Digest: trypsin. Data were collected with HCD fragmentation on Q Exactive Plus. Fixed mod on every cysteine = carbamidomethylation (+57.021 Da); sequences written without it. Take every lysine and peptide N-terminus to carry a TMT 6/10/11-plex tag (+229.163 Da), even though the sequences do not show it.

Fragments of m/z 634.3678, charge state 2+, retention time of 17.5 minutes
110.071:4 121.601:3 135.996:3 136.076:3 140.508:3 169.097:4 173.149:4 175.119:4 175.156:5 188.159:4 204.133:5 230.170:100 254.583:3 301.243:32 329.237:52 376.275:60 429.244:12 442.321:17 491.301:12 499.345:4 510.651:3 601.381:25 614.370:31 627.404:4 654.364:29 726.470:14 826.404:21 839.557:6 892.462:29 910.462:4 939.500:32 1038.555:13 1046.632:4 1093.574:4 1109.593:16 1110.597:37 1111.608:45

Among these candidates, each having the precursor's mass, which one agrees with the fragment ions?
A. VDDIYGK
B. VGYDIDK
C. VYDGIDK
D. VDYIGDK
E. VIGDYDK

E
For the b and y ions, the match counts are 4 for A, 5 for B, 5 for C, 5 for D and 10 for E.

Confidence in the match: 0.99
Ions assigned: {"y1": 376.275, "y2": 491.301, "y3": 654.364, "y5": 826.404, "y6": 939.500, "b1": 329.237, "b2": 442.321, "b3": 499.345, "b4": 614.370, "b6": 892.462, "a1": 301.243, "Y immonium": 136.076, "whole tag": 230.170}